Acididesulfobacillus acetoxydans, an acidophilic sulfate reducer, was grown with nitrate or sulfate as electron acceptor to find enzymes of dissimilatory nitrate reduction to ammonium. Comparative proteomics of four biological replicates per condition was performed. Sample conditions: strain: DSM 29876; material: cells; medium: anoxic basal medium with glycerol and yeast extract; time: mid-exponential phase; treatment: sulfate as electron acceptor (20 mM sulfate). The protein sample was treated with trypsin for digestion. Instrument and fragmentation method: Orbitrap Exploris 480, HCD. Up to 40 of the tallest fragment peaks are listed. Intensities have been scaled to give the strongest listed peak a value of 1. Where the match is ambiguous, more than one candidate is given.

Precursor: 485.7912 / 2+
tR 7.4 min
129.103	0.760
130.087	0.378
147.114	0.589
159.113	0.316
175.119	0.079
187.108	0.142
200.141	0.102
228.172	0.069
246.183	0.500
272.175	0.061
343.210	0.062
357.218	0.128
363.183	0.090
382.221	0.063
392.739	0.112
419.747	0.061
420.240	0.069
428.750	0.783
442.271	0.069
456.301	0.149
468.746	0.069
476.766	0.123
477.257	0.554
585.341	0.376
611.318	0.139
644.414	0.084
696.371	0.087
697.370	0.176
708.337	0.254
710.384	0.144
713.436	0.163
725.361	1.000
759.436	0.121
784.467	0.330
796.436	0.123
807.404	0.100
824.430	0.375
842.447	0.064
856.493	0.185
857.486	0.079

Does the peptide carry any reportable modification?
No modifications to list.

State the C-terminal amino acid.
R, arginine.

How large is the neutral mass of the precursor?
In daltons, 969.568, from (m/z − 1.00728) × 2.

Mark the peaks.
y1 (175.119), y2 (272.175), y3 (343.210), y4 (456.301), y5 (585.341), y6 (713.436), y6^2+ (357.218), y7 (784.467), y7^2+ (392.739), y8^2+ (442.271), b2 (187.108), a2 (159.113)

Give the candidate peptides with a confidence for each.
SVAKELAPR (almost certain, 99%)

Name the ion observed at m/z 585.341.
Peak m/z 585.341 -> y5: the last 5 residues (ELAPR), charge 1+.

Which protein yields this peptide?
3-oxoacyl-[acyl-carrier-protein] reductase (DEACI_0864, A0A8S0Y015), residues 168 to 176.

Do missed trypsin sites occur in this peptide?
Missed sites: 1, after K4.

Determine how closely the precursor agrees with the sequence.
Theoretical m/z = 485.7876, thus error = +7.3 ppm.